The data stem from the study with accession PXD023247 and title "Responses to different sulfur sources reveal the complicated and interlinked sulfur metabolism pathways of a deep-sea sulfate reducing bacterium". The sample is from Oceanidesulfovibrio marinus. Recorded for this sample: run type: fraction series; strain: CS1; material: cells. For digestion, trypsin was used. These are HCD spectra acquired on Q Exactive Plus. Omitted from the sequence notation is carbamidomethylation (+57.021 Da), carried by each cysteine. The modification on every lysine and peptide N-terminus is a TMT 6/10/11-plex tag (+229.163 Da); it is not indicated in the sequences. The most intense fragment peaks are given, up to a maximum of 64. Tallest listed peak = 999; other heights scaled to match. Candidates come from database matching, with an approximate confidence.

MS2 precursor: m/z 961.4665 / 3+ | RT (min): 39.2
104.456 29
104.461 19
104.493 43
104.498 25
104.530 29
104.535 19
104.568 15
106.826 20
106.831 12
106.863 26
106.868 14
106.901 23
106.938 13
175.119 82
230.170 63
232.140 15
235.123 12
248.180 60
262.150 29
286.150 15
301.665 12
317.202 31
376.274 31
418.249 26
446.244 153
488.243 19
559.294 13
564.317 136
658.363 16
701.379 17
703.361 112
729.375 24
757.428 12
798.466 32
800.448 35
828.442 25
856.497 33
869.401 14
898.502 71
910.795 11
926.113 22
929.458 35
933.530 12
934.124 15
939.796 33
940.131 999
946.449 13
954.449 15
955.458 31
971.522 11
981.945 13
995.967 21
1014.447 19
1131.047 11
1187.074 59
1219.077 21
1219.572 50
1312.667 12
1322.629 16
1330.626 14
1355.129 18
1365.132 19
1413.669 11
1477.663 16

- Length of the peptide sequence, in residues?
  It contains 23 residues.

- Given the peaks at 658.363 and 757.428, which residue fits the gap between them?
  The gap equals 99.065 and corresponds to valine (V), which has a residue mass of 99.068.

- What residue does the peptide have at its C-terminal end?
  R (arginine).

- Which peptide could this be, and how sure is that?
  SEPWVM[Oxidation]AVCGDYDRDVVVNAAQR
Confidence: 99%

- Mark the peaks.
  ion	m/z
precursor-CH4SO+++	940.131
b2	446.244
y10++	564.317
y12++	703.361
y1	175.119
tag ion	230.170
y21-CH4SO++	1187.074
b19++	1219.572
a5	800.448
y8	856.497
b1	317.202
precursor-H2O+++	955.458
a2	418.249
b5	828.442
b4	729.375
y21++	1219.077
a4	701.379
b11	1477.663
y6	658.363
y2-NH3	286.150
y17++	954.449
y15++	869.401
y5	559.294
y7	757.428
y9	971.522
b11-CH4SO	1413.669

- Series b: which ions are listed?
  b1, b2, b4, b5, b11 and b19.

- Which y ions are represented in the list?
  y1, y5, y6, y7, y8, y9, y10, y12, y15, y17 and y21.

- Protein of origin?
  Insulinase family protein (E8L03_07705, A0ABX6NDZ7), residues 676 to 698 (other genes whose proteins hold it: 1).

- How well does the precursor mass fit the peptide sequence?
  Theoretical m/z 961.4636; mass error +3.0 ppm.